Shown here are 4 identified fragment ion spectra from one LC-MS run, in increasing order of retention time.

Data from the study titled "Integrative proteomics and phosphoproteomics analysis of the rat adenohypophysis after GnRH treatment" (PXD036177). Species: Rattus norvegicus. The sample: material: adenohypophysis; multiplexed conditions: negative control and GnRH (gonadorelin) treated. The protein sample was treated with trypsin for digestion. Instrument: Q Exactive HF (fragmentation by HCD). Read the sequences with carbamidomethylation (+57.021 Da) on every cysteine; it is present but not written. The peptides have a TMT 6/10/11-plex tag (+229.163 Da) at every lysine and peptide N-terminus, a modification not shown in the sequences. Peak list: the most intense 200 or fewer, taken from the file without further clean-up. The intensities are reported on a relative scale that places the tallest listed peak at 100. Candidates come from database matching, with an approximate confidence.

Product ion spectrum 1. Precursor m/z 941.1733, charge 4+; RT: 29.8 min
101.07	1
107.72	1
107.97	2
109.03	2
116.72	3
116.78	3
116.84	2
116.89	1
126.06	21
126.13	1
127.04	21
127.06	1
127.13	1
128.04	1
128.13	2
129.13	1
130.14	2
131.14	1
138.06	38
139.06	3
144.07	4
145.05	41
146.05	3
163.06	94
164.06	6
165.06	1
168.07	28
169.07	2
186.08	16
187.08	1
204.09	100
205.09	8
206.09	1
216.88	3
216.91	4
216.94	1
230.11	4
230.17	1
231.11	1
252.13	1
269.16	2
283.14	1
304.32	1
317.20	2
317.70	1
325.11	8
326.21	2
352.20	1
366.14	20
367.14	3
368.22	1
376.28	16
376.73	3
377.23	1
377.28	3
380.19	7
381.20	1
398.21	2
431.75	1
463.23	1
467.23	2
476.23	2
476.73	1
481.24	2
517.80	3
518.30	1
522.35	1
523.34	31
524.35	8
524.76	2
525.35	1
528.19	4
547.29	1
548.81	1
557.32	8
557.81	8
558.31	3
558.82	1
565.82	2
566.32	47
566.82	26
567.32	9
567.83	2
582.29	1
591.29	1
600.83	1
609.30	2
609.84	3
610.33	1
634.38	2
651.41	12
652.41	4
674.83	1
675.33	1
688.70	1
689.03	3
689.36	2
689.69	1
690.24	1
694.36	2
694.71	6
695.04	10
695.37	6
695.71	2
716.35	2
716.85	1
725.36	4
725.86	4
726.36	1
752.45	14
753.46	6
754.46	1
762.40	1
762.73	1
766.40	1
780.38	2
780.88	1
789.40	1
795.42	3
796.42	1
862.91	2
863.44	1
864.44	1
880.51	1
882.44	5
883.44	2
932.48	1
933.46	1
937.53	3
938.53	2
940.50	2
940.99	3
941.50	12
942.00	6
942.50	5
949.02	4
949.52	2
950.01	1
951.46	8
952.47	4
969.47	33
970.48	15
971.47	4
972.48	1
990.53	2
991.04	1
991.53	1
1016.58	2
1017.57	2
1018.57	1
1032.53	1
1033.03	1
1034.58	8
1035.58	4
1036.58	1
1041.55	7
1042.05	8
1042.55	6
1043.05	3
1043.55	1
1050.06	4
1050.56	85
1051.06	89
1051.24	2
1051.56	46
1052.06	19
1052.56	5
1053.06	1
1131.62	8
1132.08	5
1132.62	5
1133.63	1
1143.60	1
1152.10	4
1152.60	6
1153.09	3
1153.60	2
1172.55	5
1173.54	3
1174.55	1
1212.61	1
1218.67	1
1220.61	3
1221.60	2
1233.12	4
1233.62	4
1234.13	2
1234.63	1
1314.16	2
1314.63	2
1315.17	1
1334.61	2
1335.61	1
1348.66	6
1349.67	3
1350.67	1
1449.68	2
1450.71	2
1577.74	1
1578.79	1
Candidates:
1. N(HexNAc2Hex9)FTSSPPGQTQFK, probability 0.90
Intensity explained: 61%
Interpreted peaks: 101.07 is imm(Q); 126.13 is reporter; 127.13 is reporter; 128.13 is reporter; 129.13 is reporter; 130.14 is reporter; 131.14 is reporter; 138.06 is HexNAc fragment oxonium; 139.06 is HexNAc fragment oxonium 13C; 144.07 is HexNAc fragment oxonium; 168.07 is HexNAc-2H2O oxonium; 169.07 is HexNAc-2H2O oxonium 13C; 186.08 is HexNAc-H2O oxonium; 187.08 is HexNAc-H2O oxonium 13C; 204.09 is HexNAc oxonium; 205.09 is HexNAc oxonium 13C; 206.09 is HexNAc oxonium 13C2; 230.11 is internal QT; 230.17 is tag ion; 231.11 is internal QT 13C; 252.13 is internal PPG; 283.14 is internal PGQ; 326.21 is y3(2+); 366.14 is HexHexNAc oxonium; 367.14 is HexHexNAc oxonium 13C; 376.28 is y1; 376.73 is y4(2+); 377.23 is y4(2+) 13C; 377.28 is y1 13C; 380.19 is internal PPGQ; 381.20 is internal PPGQ 13C; 431.75 is y5-H2O(2+); 481.24 is internal PPGQT; 517.80 is y7(2+); 518.30 is y7(2+) 13C; 523.34 is y2; 524.35 is y2 13C; 525.35 is y2 13C2; 528.19 is Hex2HexNAc oxonium; 557.32 is y8-H2O(2+); 557.81 is y8-NH3(2+); 558.31 is y8-NH3(2+) 13C; 558.82 is y8-NH3(2+) 13C2; 566.32 is y8(2+); 566.82 is y8(2+) 13C; 567.32 is y8(2+) 13C2; 567.83 is y8(2+) 13C3; 609.30 is internal PPGQTQ; 609.84 is y9(2+); 634.38 is y3-NH3; 651.41 is y3; 652.41 is y3 13C; 752.45 is y4; 753.46 is y4 13C; 754.46 is y4 13C2; 766.40 is b5; 863.44 is b6; 880.51 is y5; 937.53 is y6; 938.53 is y6 13C; 949.02 is Y0(2+); 949.52 is Y0(2+) 13C; 1016.58 is y7-H2O; 1017.57 is y7-NH3; 1018.57 is y7-NH3 13C; 1034.58 is y7; 1035.58 is y7 13C; 1036.58 is y7 13C2; 1050.56 is Y1(2+); 1051.06 is Y1(2+) 13C; 1051.56 is Y1(2+) 13C2; 1052.06 is Y1(2+) 13C3; 1131.62 is y8; 1132.62 is y8 13C; 1133.63 is y8 13C2; 1152.10 is Y2(2+); 1152.60 is Y2(2+) 13C; 1153.09 is Y2(2+) 13C2; 1153.60 is Y2(2+) 13C3; 1233.12 is Y3(2+); 1233.62 is Y3(2+) 13C; 1234.13 is Y3(2+) 13C2; 1234.63 is Y3(2+) 13C3; 1314.16 is Y4(2+)

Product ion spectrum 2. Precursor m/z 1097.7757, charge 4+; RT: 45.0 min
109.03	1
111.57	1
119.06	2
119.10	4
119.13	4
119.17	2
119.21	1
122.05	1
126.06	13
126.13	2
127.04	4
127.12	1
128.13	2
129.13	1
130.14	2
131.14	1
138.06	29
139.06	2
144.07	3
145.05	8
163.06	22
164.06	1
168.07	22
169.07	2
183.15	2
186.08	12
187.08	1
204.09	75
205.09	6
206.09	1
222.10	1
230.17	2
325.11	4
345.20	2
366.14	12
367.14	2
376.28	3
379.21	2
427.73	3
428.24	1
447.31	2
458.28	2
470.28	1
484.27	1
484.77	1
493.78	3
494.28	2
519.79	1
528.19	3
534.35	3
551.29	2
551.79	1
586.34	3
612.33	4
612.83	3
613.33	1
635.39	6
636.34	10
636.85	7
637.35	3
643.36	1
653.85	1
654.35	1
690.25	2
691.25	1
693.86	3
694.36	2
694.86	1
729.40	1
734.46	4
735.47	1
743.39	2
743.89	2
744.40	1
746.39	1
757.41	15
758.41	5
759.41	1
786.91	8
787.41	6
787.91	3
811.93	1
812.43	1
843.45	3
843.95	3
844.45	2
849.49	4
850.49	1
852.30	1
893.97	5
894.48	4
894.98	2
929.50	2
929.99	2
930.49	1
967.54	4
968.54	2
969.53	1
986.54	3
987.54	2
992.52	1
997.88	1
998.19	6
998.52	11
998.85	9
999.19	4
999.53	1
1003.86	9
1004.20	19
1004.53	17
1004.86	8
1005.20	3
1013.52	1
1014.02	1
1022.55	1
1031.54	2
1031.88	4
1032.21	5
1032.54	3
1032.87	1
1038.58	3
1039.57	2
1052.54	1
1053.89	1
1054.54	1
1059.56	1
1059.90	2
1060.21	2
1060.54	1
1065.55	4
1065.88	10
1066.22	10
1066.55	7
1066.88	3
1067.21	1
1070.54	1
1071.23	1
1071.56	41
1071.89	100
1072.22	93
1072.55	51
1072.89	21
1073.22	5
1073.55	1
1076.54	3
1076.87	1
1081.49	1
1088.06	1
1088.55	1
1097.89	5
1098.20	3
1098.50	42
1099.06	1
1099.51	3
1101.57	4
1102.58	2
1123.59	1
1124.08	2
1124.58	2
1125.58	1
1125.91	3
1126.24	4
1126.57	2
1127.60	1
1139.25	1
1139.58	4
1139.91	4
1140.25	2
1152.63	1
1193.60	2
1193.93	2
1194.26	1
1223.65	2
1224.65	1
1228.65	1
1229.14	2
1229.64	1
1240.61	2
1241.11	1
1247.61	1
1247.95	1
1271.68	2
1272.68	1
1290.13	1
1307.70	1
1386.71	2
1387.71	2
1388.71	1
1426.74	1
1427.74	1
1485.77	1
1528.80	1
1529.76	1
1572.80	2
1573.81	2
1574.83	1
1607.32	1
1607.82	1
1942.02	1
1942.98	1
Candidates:
1. DLQGNPIAN(HexNAc2Hex6)ATISVDGIDHDVTSAK, probability 0.90
Intensity explained: 66%
Interpreted peaks: 126.13 is reporter; 127.12 is reporter; 128.13 is reporter; 129.13 is reporter; 130.14 is reporter; 131.14 is reporter; 138.06 is HexNAc fragment oxonium; 139.06 is HexNAc fragment oxonium 13C; 144.07 is HexNAc fragment oxonium; 168.07 is HexNAc-2H2O oxonium; 169.07 is HexNAc-2H2O oxonium 13C; 186.08 is HexNAc-H2O oxonium; 187.08 is HexNAc-H2O oxonium 13C; 204.09 is HexNAc oxonium; 205.09 is HexNAc oxonium 13C; 206.09 is HexNAc oxonium 13C2; 230.17 is tag ion; 345.20 is b1; 366.14 is HexHexNAc oxonium; 367.14 is HexHexNAc oxonium 13C; 376.28 is y1; 447.31 is y2; 458.28 is b2; 493.78 is y7(2+); 494.28 is y7(2+) 13C; 528.19 is Hex2HexNAc oxonium; 534.35 is y3; 551.29 is y8(2+); 551.79 is y8(2+) 13C; 586.34 is b3; 635.39 is y4; 636.34 is y10(2+); 636.85 is y10(2+) 13C; 637.35 is y10(2+) 13C2; 643.36 is b4; 693.86 is y11(2+); 694.36 is y11(2+) 13C; 694.86 is y11(2+) 13C2; 734.46 is y5; 735.47 is y5 13C; 743.39 is y12(2+); 743.89 is y12(2+) 13C; 744.40 is y12(2+) 13C2; 757.41 is b5; 758.41 is b5 13C; 759.41 is b5 13C2; 786.91 is y13(2+); 787.41 is y13(2+) 13C; 787.91 is y13(2+) 13C2; 843.45 is y14(2+); 843.95 is y14(2+) 13C; 844.45 is y14(2+) 13C2; 849.49 is y6; 850.49 is y6 13C; 893.97 is y15(2+); 894.48 is y15(2+) 13C; 894.98 is y15(2+) 13C2; 929.50 is y16(2+); 929.99 is y16(2+) 13C; 930.49 is y16(2+) 13C2; 967.54 is b7; 968.54 is b7 13C; 1003.86 is Y0(3+); 1004.20 is Y0(3+) 13C; 1004.53 is Y0(3+) 13C2; 1004.86 is Y0(3+) 13C3; 1013.52 is y18-NH3(2+); 1014.02 is y18-NH3(2+) 13C; 1038.58 is b8; 1071.56 is Y1(3+); 1071.89 is Y1(3+) 13C; 1072.22 is Y1(3+) 13C2; 1072.55 is Y1(3+) 13C3; 1101.57 is y8; 1102.58 is y8 13C; 1139.25 is Y2(3+); 1152.63 is b9; 1223.65 is b10; 1224.65 is b10 13C; 1271.68 is y10; 1272.68 is y10 13C; 1386.71 is y11; 1387.71 is y11 13C; 1388.71 is y11 13C2; 1572.80 is y13; 1573.81 is y13 13C

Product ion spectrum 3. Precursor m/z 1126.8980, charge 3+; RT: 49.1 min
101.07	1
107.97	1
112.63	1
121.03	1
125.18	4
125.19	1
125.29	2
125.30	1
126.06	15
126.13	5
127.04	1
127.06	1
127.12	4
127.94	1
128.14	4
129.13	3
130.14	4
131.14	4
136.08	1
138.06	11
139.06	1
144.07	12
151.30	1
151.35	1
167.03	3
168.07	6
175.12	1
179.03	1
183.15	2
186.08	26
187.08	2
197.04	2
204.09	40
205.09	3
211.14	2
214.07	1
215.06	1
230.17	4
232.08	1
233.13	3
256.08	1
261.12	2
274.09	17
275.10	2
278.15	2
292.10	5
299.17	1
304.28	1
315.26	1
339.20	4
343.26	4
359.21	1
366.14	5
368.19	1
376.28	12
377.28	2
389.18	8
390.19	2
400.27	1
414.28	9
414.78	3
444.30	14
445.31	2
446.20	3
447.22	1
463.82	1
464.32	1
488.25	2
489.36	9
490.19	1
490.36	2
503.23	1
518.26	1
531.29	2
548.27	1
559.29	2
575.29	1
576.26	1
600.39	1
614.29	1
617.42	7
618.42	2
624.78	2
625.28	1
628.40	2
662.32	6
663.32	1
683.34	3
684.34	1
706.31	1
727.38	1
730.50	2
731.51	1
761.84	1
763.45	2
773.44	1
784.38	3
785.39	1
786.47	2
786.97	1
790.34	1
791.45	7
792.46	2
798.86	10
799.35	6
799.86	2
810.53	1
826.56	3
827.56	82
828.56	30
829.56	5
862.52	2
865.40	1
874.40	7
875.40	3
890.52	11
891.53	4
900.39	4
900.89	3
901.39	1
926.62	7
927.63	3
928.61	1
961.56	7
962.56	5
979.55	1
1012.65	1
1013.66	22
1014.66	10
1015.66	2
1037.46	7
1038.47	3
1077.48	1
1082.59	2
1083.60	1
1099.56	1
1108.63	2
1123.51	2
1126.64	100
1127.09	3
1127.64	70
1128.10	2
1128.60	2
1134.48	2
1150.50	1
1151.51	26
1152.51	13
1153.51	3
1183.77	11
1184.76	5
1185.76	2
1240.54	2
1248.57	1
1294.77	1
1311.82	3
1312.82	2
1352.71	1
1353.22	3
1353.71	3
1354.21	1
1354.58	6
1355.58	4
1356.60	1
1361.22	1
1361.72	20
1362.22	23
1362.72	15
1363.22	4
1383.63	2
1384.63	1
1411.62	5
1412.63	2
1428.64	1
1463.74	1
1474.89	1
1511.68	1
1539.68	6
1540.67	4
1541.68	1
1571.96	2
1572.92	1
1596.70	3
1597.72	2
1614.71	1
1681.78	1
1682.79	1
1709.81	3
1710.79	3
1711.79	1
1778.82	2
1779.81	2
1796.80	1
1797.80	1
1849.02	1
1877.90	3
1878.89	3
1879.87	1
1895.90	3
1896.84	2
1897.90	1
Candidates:
1. EESSPDYNPYQGISVPLQLK with O-linked sugar of composition HexNAc1Hex1NeuAc1 (+656.228 Da) (unlocalised), probability 0.90
Interpreted peaks: 101.07 is imm(Q); 126.13 is reporter; 127.12 is reporter; 128.14 is reporter; 129.13 is reporter; 130.14 is reporter; 131.14 is reporter; 136.08 is imm(Y); 138.06 is HexNAc fragment oxonium; 139.06 is HexNAc fragment oxonium 13C; 144.07 is HexNAc fragment oxonium; 168.07 is HexNAc-2H2O oxonium; 183.15 is internal PL-CO; 186.08 is HexNAc-H2O oxonium; 187.08 is HexNAc-H2O oxonium 13C; 204.09 is HexNAc oxonium; 205.09 is HexNAc oxonium 13C; 211.14 is internal PL; 230.17 is tag ion; 233.13 is internal PY-CO; 261.12 is internal PY; 274.09 is NeuAc-H2O oxonium; 275.10 is NeuAc-H2O oxonium 13C; 292.10 is NeuAc oxonium; 299.17 is internal QGI; 339.20 is internal PLQ; 359.21 is b1; 366.14 is HexHexNAc oxonium; 376.28 is y1; 377.28 is y1 13C; 389.18 is internal PYQ; 390.19 is internal PYQ 13C; 414.28 is y5(2+); 414.78 is y5(2+) 13C; 446.20 is internal PYQG; 463.82 is y6(2+); 464.32 is y6(2+) 13C; 488.25 is b2; 489.36 is y2; 490.19 is internal PDYN; 490.36 is y2 13C; 503.23 is internal NPYQ; 559.29 is internal PYQGI; 575.29 is b3; 600.39 is y3-NH3; 617.42 is y3; 618.42 is y3 13C; 662.32 is b4; 663.32 is b4 13C; 730.50 is y4; 731.51 is y4 13C; 786.47 is y12(2+); 786.97 is y12(2+) 13C; 810.53 is y5-NH3; 827.56 is y5; 828.56 is y5 13C; 829.56 is y5 13C2; 874.40 is b6; 875.40 is b6 13C; 926.62 is y6; 927.63 is y6 13C; 1013.66 is y7; 1014.66 is y7 13C; 1015.66 is y7 13C2; 1037.46 is b7; 1038.47 is b7 13C; 1123.51 is a8; 1134.48 is b8-NH3; 1151.51 is b8; 1152.51 is b8 13C; 1153.51 is b8 13C2; 1183.77 is y9; 1184.76 is y9 13C; 1185.76 is y9 13C2; 1311.82 is y10; 1312.82 is y10 13C; 1361.72 is Y0(2+); 1362.22 is Y0(2+) 13C; 1362.72 is Y0(2+) 13C2; 1363.22 is Y0(2+) 13C3; 1383.63 is a10; 1384.63 is a10 13C; 1411.62 is b10; 1412.63 is b10 13C; 1511.68 is a11; 1539.68 is b11; 1540.67 is b11 13C; 1541.68 is b11 13C2; 1571.96 is y12; 1596.70 is b12; 1778.82 is b14-H2O; 1779.81 is b14-H2O 13C; 1796.80 is b14; 1797.80 is b14 13C; 1877.90 is b15-H2O; 1878.89 is b15-H2O 13C; 1895.90 is b15

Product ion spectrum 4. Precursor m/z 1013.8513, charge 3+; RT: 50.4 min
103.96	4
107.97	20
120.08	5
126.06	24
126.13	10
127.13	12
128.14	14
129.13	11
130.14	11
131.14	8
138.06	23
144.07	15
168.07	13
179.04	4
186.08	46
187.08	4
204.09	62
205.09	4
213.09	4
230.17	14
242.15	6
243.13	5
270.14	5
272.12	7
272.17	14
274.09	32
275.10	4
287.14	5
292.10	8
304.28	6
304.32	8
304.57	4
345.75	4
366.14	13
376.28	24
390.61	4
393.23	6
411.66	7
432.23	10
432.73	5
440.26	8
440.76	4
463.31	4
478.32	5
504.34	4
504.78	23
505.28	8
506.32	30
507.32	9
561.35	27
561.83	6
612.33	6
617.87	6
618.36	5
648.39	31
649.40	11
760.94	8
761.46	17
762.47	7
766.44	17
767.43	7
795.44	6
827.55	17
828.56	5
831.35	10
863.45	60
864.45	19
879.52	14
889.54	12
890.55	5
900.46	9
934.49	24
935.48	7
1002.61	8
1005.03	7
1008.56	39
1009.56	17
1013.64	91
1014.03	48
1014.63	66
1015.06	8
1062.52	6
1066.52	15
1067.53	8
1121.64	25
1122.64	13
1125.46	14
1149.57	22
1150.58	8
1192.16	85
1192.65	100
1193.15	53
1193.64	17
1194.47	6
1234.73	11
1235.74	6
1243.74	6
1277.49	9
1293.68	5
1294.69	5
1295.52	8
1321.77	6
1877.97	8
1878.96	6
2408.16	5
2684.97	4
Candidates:
1. YLPYLELLSQAPTANAHPR with O-linked sugar of composition HexNAc1Hex1NeuAc1 (+656.228 Da) (unlocalised), probability 0.90
Interpreted peaks: 126.13 is reporter; 127.13 is reporter; 128.14 is reporter; 129.13 is reporter; 130.14 is reporter; 131.14 is reporter; 138.06 is HexNAc fragment oxonium; 144.07 is HexNAc fragment oxonium; 168.07 is HexNAc-2H2O oxonium; 186.08 is HexNAc-H2O oxonium; 187.08 is HexNAc-H2O oxonium 13C; 204.09 is HexNAc oxonium; 205.09 is HexNAc oxonium 13C; 230.17 is tag ion; 243.13 is internal LE; 270.14 is internal APT; 272.17 is y2; 274.09 is NeuAc-H2O oxonium; 275.10 is NeuAc-H2O oxonium 13C; 292.10 is NeuAc oxonium; 366.14 is HexHexNAc oxonium; 393.23 is b1; 432.23 is y8(2+); 432.73 is y8(2+) 13C; 478.32 is a2; 506.32 is b2; 507.32 is b2 13C; 766.44 is b4; 863.45 is y8; 864.45 is y8 13C; 879.52 is b5; 934.49 is y9; 1008.56 is b6; 1009.56 is b6 13C; 1062.52 is y10; 1121.64 is b7; 1122.64 is b7 13C; 1149.57 is y11; 1150.58 is y11 13C; 1192.16 is Y0(2+); 1192.65 is Y0(2+) 13C; 1193.15 is Y0(2+) 13C2; 1193.64 is Y0(2+) 13C3; 1234.73 is b8; 1235.74 is b8 13C; 1293.68 is Y1(2+); 1321.77 is b9; 1877.97 is y17